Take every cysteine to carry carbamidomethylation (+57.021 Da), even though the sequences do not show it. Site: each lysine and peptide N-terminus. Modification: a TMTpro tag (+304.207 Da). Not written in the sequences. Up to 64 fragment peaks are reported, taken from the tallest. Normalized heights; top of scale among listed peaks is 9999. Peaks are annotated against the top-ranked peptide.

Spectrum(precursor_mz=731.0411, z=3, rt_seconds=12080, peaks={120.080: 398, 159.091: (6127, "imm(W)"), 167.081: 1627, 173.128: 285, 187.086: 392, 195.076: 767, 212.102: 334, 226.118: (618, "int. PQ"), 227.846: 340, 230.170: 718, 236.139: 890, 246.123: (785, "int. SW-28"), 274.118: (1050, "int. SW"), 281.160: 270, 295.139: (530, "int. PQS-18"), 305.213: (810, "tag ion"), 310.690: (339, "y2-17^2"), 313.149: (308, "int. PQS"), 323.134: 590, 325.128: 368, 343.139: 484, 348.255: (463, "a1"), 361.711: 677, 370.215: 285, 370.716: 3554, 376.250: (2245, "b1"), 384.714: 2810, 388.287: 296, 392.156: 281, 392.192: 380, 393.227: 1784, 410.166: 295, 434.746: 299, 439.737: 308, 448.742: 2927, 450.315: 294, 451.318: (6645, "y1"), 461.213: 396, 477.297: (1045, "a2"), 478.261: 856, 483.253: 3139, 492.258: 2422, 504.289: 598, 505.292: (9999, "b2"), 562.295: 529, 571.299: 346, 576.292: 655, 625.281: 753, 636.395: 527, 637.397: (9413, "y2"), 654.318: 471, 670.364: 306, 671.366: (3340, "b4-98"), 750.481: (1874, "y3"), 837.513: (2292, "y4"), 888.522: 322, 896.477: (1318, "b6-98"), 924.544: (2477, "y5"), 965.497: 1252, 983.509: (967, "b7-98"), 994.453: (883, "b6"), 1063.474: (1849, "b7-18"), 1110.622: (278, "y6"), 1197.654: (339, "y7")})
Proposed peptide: AEPS[+79.9663]PQSWSSLWK (99%)
Modified residues: phosphorylation on S4
Elemental formula: C85[13C]14H150N19[15N]4O30P
Backbone bonds with an ion: 9 of 12
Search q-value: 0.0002
Measured neutral mass: 2190.101 Da
Residues whose order the peaks leave open: P3-Q6

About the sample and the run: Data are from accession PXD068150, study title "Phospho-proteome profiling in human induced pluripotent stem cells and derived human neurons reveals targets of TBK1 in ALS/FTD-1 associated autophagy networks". Sample from Homo sapiens. Recorded for this sample: method: TMTpro 18-plex, Orbitrap HCD MS2. The digesting enzyme was trypsin. Fragmentation used: HCD.